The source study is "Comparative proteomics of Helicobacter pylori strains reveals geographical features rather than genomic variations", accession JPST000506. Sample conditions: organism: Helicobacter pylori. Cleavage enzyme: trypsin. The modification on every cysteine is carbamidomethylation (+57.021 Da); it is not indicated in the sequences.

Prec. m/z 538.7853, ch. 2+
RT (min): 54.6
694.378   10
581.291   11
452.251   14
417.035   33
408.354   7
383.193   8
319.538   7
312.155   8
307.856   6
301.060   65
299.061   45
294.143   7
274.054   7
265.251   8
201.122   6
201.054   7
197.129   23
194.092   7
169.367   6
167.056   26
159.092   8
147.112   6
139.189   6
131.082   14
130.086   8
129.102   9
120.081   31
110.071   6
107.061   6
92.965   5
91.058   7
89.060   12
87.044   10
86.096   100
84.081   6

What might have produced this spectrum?
(pyro)-QISALESAFK (99%)

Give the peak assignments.
147.112	y1
452.251	y4
581.291	y5
694.378	y6
312.155	b3
383.193	b4
129.102	y1-H2O
130.086	y1-NH3
294.143	b3-H2O
197.129	a2
201.122	int. IS
84.081	imm K-NH3
86.096	imm L/I
120.081	imm F

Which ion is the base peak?
The ion imm L/I accounts for m/z 86.096: the immonium ion of leucine or isoleucine.